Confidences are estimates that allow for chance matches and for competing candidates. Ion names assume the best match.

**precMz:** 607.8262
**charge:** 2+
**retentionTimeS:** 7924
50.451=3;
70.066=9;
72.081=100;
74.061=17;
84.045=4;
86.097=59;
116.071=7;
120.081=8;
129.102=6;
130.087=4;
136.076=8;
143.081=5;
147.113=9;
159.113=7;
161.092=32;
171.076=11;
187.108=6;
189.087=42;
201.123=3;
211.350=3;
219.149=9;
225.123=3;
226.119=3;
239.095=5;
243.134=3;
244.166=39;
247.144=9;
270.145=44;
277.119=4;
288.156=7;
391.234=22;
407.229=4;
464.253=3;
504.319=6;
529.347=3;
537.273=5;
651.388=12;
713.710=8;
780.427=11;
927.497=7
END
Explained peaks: y1 +K at 147.11 | y2 +P at 244.17 | y3 +F at 391.23 | y4 +L at 504.32 | y5 +F at 651.39 | y6 +E at 780.43 | y7 +F at 927.50 | y7++ at 464.25 | b2 +TS at 189.09 | b3 +V at 288.16 | y1-H2O at 129.10 | y1-NH3 at 130.09 | b2-H2O at 171.08 | b3-H2O at 270.15 | a1 at 74.06 | a2 at 161.09 | internal-SV-CO at 159.11 | internal-SV at 187.11 | internal-VF-CO at 219.15 | internal-VF at 247.14 | internal-FE at 277.12 | internal-FEFL at 537.27 | P immonium at 70.07 | V immonium at 72.08 | E-H2O immonium at 84.05 | L/I immonium at 86.10 | F immonium at 120.08
Suggested sequence: TSVFEFLFPK
Assignment confidence: secure
Lower-ranked matches: none close
Molecular formula: C61H87N11O15
Theoretical neutral mass: 1213.6383 Da
Matched intensity: 89%
Bonds covered: 8 of 9
Protein match: AMP-binding protein (CNAG_06433, J9VYY9)
Organism: Cryptococcus neoformans
Observed mass: 1213.638 Da

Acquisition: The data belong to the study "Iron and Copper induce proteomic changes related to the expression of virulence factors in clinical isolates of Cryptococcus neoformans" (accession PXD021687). The sample is from Cryptococcus neoformans VNI. Recorded for this sample: strain: clinical isolate 2807 (VNI); material: cytoplasmic protein extract of yeast cells; medium: minimal medium. Enzymatic digestion was performed using trypsin. Instrument = Q Exactive HF.